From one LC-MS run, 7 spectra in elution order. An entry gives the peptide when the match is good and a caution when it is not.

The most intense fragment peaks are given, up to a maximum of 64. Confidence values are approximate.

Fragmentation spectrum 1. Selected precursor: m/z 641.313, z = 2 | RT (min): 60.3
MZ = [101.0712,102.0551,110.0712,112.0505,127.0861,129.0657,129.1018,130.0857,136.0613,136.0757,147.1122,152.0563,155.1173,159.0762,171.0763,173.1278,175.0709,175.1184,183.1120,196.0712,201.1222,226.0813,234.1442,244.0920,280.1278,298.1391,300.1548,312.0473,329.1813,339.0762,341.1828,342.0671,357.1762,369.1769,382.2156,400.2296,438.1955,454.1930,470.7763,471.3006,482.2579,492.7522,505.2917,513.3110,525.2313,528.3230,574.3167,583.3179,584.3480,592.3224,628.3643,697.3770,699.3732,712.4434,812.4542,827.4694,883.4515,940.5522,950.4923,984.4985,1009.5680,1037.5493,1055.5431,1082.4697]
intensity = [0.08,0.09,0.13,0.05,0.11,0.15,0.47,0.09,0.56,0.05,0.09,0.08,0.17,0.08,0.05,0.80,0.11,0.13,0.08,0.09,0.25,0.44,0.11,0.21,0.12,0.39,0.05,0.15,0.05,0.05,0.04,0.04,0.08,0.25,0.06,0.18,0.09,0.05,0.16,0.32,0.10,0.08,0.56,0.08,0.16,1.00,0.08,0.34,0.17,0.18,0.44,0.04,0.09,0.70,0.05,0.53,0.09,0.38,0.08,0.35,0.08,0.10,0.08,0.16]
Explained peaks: 129.1018 (y(1)-H2O+); 130.0857 (y(1)-NH3+); 147.1122 (y(1)+); 175.0709 (b(2)+); 244.0920 (b(3)-H3PO4+); 300.1548 (int LDA); 342.0671 (b(3)+); 357.1762 (b(4)-H3PO4+); 382.2156 (int GPAR); 470.7763 (y(9)++); 471.3006 (y(4)+); 505.2917 (y(10)-H3PO4++); 528.3230 (y(5)+); 592.3224 (precursor-H3PO4++); 712.4434 (y(7)+); 827.4694 (y(8)+); 940.5522 (y(9)+); 1009.5680 (y(10)-H3PO4+)
Interpretation: SSS[+79.9663]LDALGPARK, 0.98
Monoisotopic mass: 1280.6126 Da; Observed mass: 1280.611 Da; Order taken from the database: A6-L7, P9-R11

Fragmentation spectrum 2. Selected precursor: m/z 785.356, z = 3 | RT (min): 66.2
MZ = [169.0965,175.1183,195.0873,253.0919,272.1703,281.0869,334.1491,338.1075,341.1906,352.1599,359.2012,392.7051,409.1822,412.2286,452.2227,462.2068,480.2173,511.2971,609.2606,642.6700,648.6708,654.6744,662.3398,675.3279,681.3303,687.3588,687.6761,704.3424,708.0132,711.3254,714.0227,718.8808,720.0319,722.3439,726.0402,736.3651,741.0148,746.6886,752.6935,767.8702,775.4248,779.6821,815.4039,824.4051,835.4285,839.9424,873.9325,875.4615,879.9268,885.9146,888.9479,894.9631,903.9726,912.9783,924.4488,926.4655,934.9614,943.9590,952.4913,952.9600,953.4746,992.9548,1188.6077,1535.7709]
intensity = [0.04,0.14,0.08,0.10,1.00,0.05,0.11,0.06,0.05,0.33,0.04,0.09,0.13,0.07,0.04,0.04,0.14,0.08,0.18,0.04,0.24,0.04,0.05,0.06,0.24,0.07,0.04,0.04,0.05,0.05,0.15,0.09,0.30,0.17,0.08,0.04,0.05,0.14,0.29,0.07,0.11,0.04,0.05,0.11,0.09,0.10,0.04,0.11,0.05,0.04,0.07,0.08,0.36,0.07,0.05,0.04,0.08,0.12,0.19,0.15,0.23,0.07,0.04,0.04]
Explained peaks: 175.1183 (y(1)+); 195.0873 (int HG); 253.0919 (int DH); 272.1703 (y(2)+); 334.1491 (b(3)-H2O+); 338.1075 (int VAS[+79.9663]); 341.1906 (y(3)-H3PO4+); 352.1599 (b(3)+); 409.1822 (b(4)+); 412.2286 (y(4)-H3PO4+); 452.2227 (a(5)+); 462.2068 (b(5)-H2O+); 480.2173 (b(5)+); 511.2971 (y(5)-H3PO4+); 609.2606 (b(6)+); 711.3254 (y(13)-H3PO4++); 722.3439 (b(7)+); 752.6935 (precursor-H3PO4+++); 767.8702 (y(14)-H3PO4++); 779.6821 (precursor-NH3+++); 824.4051 (b(16)-H3PO4++); 835.4285 (b(8)+); 873.9325 (b(17)-H3PO4++); 924.4488 (y(17)-H3PO4++); 952.9600 (y(18)-H3PO4++); 992.9548 (b(19)-H3PO4++)
Interpretation: VDHGAEIITQS[+79.9663]PSRSSVAS[+79.9663]PR, 0.35; else VDHGAEIITQSPSRSS[+79.9663]VAS[+79.9663]PR, 0.20; else VDHGAEIITQSPSRS[+79.9663]SVAS[+79.9663]PR, 0.15; else VDHGAEIITQSPS[+79.9663]RSSVAS[+79.9663]PR, 0.15
Too few site-determining ions to place the modification firmly.
Observed mass: 2353.046 Da

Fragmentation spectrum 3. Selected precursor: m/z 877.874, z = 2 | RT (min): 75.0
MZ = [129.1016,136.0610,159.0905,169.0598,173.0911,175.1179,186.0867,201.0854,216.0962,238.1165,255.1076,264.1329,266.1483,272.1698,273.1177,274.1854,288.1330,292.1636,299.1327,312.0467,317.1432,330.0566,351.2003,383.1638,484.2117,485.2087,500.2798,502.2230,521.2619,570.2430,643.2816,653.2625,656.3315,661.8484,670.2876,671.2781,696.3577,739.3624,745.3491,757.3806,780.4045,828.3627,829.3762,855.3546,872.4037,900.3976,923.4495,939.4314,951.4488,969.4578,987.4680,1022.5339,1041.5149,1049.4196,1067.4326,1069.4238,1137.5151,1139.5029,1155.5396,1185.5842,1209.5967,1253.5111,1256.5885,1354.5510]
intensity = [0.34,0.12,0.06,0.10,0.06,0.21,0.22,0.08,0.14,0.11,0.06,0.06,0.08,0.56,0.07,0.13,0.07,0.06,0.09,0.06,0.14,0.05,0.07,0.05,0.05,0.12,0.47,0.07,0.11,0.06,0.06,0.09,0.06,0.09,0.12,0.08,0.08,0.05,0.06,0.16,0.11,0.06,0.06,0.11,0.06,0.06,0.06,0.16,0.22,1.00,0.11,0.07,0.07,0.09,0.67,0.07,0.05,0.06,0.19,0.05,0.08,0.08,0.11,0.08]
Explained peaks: 159.0905 (imm. W); 169.0598 (b(2)-NH3+); 175.1179 (y(1)+); 186.0867 (b(2)+); 216.0962 (int QS); 255.1076 (b(3)-H2O+); 273.1177 (b(3)+); 274.1854 (y(2)+); 288.1330 (int TW); 299.1327 (int SQT-H2O); 317.1432 (int SQT); 383.1638 (b(4)-H2O+); 484.2117 (b(5)-H2O+); 500.2798 (y(4)+); 502.2230 (b(5)+); 656.3315 (y(6)-H3PO4+); 670.2876 (b(6)-H2O+); 671.2781 (b(6)-NH3+); 757.3806 (y(7)-H3PO4+); 855.3546 (y(7)+); 872.4037 (y(8)-H3PO4+); 969.4578 (y(9)-H3PO4+); 1049.4196 (y(9)-H2O+); 1067.4326 (y(9)+); 1155.5396 (y(10)-H3PO4+); 1253.5111 (y(10)+); 1256.5885 (y(11)-H3PO4+); 1354.5510 (y(11)+)
Interpretation: GQSQTWPDTSS[+79.9663]PEVR, 0.85; else GQSQTWPDTS[+79.9663]SPEVR, 0.15
Too few site-determining ions to place the modification firmly.
Monoisotopic mass: 1753.7309 Da; Observed mass: 1753.733 Da; Order taken from the database: G1-Q2, P7-D8, T9-S11, P12-E13

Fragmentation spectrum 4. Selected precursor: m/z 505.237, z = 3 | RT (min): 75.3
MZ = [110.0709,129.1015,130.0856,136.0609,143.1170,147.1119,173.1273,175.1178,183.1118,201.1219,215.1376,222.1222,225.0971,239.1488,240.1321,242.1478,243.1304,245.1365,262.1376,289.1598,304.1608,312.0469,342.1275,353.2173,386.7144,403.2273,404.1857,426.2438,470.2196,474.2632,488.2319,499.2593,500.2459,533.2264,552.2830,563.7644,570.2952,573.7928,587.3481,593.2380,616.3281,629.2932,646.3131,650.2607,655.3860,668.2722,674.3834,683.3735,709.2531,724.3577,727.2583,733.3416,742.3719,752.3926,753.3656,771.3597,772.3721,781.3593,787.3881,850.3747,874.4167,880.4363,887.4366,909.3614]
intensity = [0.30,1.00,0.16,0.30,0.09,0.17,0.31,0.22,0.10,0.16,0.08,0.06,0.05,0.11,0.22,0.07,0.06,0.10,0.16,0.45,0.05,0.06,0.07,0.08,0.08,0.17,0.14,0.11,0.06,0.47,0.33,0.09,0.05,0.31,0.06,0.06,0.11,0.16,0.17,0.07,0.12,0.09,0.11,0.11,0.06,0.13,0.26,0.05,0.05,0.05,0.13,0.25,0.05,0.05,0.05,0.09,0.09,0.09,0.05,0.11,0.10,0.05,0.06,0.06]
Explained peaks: 175.1178 (y(1)+); 289.1598 (y(2)+); 404.1857 (y(3)+); 426.2438 (b(4)-H3PO4+); 533.2264 (y(4)+); 552.2830 (y(10)++); 570.2952 (b(6)-H3PO4+); 593.2380 (b(5)-H2O+); 646.3131 (y(5)+); 650.2607 (b(6)-H2O+); 668.2722 (b(6)+); 683.3735 (b(7)-H3PO4+); 733.3416 (y(6)+); 781.3593 (b(7)+); 850.3747 (b(8)-H2O+)
Interpretation: RSS[+79.9663]ISGISLEDNR, 0.50; else RS[+79.9663]SISGISLEDNR, 0.45
Too few site-determining ions to place the modification firmly.
Observed mass: 1512.689 Da

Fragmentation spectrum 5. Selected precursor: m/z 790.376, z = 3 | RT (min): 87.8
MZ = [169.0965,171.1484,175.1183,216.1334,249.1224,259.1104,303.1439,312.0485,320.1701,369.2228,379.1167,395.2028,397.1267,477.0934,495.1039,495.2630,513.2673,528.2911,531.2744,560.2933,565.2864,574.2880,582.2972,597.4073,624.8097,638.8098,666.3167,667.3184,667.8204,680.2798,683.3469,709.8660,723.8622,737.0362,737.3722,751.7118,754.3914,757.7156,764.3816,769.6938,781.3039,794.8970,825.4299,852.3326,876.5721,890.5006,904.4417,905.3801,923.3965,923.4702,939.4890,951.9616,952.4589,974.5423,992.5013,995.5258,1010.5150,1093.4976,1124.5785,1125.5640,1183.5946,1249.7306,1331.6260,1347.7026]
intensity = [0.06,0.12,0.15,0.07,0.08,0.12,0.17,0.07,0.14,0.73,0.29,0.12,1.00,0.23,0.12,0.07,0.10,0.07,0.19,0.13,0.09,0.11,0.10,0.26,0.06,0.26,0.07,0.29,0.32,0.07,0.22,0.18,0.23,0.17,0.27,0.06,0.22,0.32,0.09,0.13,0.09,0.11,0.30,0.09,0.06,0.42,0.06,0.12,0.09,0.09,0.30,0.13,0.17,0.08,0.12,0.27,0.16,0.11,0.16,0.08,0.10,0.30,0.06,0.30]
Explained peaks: 175.1183 (y(1)+); 303.1439 (b(2)-NH3+); 320.1701 (b(2)+); 369.2228 (y(3)+); 495.2630 (y(5)-H3PO4+); 565.2864 (b(10)-H2O++); 574.2880 (b(10)++); 582.2972 (y(6)-H3PO4+); 638.8098 (b(11)++); 667.3184 (b(12)++); 667.8204 (b(12)++ isotope); 680.2798 (y(6)+); 683.3469 (y(7)-H3PO4+); 723.8622 (b(13)++); 757.7156 (precursor-H3PO4+++); 764.3816 (b(6)-NH3+); 794.8970 (b(15)++); 905.3801 (y(9)-H2O+); 923.3965 (y(9)+); 951.9616 (b(19)-H3PO4++); 952.4589 (b(19)-H3PO4++ isotope); 992.5013 (b(9)-H2O+); 995.5258 (y(11)-H3PO4+); 1010.5150 (b(9)+); 1093.4976 (y(11)+)
Interpretation: YRPLHNAASHEGLAATSGS[+79.9663]PPR, 0.90; else YRPLHNAASHEGLAATS[+79.9663]GSPPR, 0.10
Too few site-determining ions to place the modification firmly.
Monoisotopic mass: 2368.1074 Da; Observed mass: 2368.106 Da; Order taken from the database: Y1-R2, P3-S9, S17-S19

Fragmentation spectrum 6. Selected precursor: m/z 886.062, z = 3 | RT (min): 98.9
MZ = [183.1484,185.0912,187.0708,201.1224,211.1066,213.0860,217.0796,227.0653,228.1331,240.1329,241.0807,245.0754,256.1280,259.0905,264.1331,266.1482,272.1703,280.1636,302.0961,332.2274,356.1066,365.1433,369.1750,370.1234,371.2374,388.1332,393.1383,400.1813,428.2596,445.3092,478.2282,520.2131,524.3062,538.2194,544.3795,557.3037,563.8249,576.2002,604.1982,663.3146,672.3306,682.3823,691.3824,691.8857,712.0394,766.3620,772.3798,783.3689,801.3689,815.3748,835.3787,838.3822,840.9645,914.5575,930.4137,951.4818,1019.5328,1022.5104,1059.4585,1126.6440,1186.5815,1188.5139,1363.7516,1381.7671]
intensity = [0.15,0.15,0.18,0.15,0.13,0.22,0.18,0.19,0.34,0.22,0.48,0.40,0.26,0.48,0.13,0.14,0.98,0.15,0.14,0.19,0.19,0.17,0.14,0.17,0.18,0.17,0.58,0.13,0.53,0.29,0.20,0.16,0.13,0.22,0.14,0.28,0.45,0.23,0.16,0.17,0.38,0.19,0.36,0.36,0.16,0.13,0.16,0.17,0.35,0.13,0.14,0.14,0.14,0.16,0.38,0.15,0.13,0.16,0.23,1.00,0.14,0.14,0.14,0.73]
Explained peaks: 217.0796 (a(2)+); 227.0653 (b(2)-H2O+); 245.0754 (b(2)+); 256.1280 (int PGT); 332.2274 (y(3)+); 400.1813 (int PSSQ); 445.3092 (y(4)+); 544.3795 (y(5)+); 563.8249 (y(10)++); 604.1982 (b(5)-H2O+); 682.3823 (y(13)-H2O++); 691.3824 (y(13)++); 691.8857 (y(13)++ isotope); 914.5575 (y(8)+); 1126.6440 (y(10)+); 1363.7516 (y(13)-H2O+); 1381.7671 (y(13)+)
Interpretation: EDS[+79.9663]PLSS[+79.9663]PSSQPGTPDEQLVLGKK, 0.35; else EDS[+79.9663]PLS[+79.9663]SPSSQPGTPDEQLVLGKK, 0.10; else EDS[+79.9663]PLSSPS[+79.9663]SQPGTPDEQLVLGKK, 0.10; else EDSPLS[+79.9663]S[+79.9663]PSSQPGTPDEQLVLGKK, 0.10
Too few site-determining ions to place the modification firmly.
Observed mass: 2655.164 Da

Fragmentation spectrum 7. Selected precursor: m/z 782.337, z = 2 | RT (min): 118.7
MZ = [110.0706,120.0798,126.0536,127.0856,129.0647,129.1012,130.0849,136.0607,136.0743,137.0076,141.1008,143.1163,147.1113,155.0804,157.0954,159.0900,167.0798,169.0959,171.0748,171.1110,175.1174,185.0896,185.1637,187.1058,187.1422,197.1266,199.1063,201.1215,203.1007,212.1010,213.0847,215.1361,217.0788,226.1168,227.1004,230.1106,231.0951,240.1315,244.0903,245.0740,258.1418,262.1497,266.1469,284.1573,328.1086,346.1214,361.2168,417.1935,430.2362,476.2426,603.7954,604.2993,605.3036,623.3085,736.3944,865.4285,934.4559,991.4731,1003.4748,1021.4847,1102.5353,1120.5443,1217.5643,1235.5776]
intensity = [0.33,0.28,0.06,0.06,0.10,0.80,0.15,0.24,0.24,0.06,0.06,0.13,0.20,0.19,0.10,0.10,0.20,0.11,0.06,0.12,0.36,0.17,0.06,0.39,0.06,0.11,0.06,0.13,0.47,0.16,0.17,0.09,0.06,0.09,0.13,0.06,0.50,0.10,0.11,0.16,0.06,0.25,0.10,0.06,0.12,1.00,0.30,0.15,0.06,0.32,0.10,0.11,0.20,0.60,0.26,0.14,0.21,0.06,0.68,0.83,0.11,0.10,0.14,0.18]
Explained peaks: 120.0798 (imm. F); 169.0959 (int VS-H2O); 175.1174 (y(1)+); 187.1058 (int VS); 203.1007 (a(2)+); 213.0847 (b(2)-H2O+); 217.0788 (int ED-CO); 231.0951 (b(2)+); 245.0740 (int ED); 262.1497 (y(2)+); 328.1086 (b(3)-H2O+); 346.1214 (b(3)+); 361.2168 (y(3)+); 476.2426 (y(4)+); 605.3036 (y(5)-H2O+); 623.3085 (y(5)+); 736.3944 (y(6)+); 865.4285 (y(7)+); 934.4559 (y(8)-H3PO4+); 1021.4847 (y(9)-H3PO4+); 1120.5443 (y(10)-H3PO4+); 1235.5776 (y(11)-H3PO4+)
Interpretation: TEDVSS[+79.9663]EIFDVSR, 0.85
Monoisotopic mass: 1562.6501 Da; Observed mass: 1562.659 Da; Order taken from the database: T1-E2, V4-S6

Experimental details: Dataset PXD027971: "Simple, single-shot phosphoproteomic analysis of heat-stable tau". The study covers Macaca mulatta and Rattus norvegicus. The proteins had been digested by trypsin. Instrument of acquisition: Q Exactive.